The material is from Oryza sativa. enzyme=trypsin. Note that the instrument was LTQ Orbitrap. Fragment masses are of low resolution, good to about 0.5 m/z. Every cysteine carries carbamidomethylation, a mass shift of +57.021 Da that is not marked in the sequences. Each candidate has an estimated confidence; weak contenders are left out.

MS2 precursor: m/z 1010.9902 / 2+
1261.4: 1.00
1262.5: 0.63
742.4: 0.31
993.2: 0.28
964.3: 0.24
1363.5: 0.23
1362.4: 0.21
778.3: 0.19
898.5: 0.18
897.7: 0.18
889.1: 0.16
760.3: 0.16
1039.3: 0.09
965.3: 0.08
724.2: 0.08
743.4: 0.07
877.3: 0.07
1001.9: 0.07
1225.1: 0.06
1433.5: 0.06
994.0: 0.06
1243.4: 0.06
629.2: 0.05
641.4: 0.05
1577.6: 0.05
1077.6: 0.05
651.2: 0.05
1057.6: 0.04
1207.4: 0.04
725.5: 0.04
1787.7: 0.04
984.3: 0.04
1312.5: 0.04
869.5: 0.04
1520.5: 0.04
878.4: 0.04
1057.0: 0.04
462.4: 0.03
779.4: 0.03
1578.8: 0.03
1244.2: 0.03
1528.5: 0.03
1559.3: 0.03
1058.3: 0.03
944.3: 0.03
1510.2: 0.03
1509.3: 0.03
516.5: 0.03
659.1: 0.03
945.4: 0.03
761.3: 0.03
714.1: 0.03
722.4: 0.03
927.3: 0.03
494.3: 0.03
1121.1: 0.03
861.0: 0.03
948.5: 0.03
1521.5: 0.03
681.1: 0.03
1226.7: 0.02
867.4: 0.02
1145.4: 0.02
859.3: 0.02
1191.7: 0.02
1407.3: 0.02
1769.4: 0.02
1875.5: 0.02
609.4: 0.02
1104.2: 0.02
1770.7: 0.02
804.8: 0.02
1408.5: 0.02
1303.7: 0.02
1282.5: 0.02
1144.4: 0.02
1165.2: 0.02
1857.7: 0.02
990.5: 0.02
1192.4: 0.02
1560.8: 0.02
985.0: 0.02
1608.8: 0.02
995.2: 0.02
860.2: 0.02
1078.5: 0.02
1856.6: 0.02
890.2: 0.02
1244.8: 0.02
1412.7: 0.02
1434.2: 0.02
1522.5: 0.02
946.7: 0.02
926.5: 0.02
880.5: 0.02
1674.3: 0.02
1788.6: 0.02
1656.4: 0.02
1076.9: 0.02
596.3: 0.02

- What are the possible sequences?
  LIGCGSATPSLSVSNDDLSK (confidence 0.99)

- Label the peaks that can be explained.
  778.3,y7
877.3,y8
964.3,y9
1261.4,y12
1362.4,y13
1433.5,y14
1520.5,y15
1577.6,y16
897.7,y18++
659.1,b7
760.3,b8
944.3,b10
1144.4,b12
1787.7,b18
859.3,y8-H2O
889.1,y18-H2O++
742.4,b8-H2O
1039.3,b11-H2O
1312.5,b14-H2O
1770.7,b18-NH3
743.4,b8-H2O M+1
761.3,b8 M+1
779.4,y7 M+1
878.4,y8 M+1
965.3,y9 M+1
1262.5,y12 M+1
1521.5,y15 M+1
1788.6,b18 M+1

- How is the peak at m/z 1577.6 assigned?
  That peak, m/z 1577.6, is y16: the last 16 residues (GSATPSLSVSNDDLSK), charge 1+.